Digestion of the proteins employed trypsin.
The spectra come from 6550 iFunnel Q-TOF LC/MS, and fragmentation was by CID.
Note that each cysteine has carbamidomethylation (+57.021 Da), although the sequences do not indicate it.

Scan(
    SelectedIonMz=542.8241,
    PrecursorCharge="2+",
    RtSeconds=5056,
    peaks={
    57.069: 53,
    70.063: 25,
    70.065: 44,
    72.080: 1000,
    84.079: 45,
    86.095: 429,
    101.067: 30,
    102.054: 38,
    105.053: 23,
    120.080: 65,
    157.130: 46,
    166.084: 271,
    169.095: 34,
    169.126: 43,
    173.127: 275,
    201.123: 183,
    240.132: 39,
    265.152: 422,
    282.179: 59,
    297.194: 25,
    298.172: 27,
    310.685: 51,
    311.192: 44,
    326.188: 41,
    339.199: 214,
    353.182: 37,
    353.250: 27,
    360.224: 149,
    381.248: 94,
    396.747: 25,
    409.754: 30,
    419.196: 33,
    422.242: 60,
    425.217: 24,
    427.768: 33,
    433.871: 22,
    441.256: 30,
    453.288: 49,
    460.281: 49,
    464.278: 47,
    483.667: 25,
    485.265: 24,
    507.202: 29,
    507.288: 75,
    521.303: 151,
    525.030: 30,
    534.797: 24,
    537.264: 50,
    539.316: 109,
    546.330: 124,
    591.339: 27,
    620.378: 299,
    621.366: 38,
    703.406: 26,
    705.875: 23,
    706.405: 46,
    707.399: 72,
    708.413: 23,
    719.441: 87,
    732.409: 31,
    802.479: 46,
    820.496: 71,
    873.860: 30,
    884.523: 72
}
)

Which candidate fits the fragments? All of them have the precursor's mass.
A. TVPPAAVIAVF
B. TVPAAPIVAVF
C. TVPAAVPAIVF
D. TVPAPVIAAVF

(C)
A count of matched b and y ions gives 6 for A, 6 for B, 9 for C and 6 for D.

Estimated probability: 0.99
Peak labels:
ion	m/z
Imm-P	70.065
Imm-V	72.080
Imm-L/I	86.095
Imm-F	120.080
y_1	166.084
int. PA	169.095
a_2	173.127
b_2	201.123
int. PAA	240.132
y_2	265.152
int. PAI	282.179
b_3	298.172
int. VPAA	339.199
y_3-H2O	360.224
int. VPAI	381.248
b_5-H2O	422.242
int. PAAVPA	507.288
b_6-H2O	521.303
b_6	539.316
y_5	546.330
b_8	707.399
b_9-H2O	802.479
b_9	820.496
y_9	884.523